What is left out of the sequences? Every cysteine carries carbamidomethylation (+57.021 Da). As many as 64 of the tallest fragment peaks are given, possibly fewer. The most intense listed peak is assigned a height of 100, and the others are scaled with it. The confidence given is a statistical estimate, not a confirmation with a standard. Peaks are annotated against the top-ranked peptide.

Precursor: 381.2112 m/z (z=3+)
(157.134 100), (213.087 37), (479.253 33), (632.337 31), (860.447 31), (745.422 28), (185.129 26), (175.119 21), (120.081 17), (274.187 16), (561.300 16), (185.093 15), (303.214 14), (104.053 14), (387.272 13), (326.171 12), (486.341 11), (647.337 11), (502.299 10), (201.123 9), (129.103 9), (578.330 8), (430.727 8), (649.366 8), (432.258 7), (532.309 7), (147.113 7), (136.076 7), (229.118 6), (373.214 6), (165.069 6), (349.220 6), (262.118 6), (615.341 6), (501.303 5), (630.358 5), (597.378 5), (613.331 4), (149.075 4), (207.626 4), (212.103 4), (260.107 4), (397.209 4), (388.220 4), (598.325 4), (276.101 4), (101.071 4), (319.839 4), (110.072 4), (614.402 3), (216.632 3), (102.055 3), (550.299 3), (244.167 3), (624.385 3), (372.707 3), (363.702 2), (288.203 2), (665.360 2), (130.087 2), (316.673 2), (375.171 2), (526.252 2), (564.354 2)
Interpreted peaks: y1 +R at 175.119, y2 +K at 303.214, y3 +E at 432.258, y3²⁺ at 216.632, y4 +E at 561.300, y5 +A at 632.337, y5²⁺ at 316.673, y6 +L at 745.422, y6²⁺ at 373.214, y7 +D at 860.447, y7²⁺ at 430.727, y8²⁺ +P at 479.253, y8³⁺ at 319.839, b2 +AL at 185.129, b4 +PD at 397.209, y3-H2O²⁺ at 207.626, a2 at 157.134, internal-PD-CO at 185.093, internal-DL-CO at 201.123, internal-PD at 213.087, internal-DL at 229.118, internal-LPD at 326.171, internal-PDLAE at 526.252, imm. E at 102.055
Putative IDs:
* ALPDLAEEKR, probability 0.99
Modified residues: none
Calculated mass: 1140.6139 Da
Precursor mass error: -1.9 ppm
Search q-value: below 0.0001
Observed mass: 1140.612 Da
Stretches of unproven order: A1-L2

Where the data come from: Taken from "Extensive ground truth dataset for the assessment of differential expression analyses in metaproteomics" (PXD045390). Protein digestion was performed with trypsin. These are HCD spectra acquired on Orbitrap Exploris 480.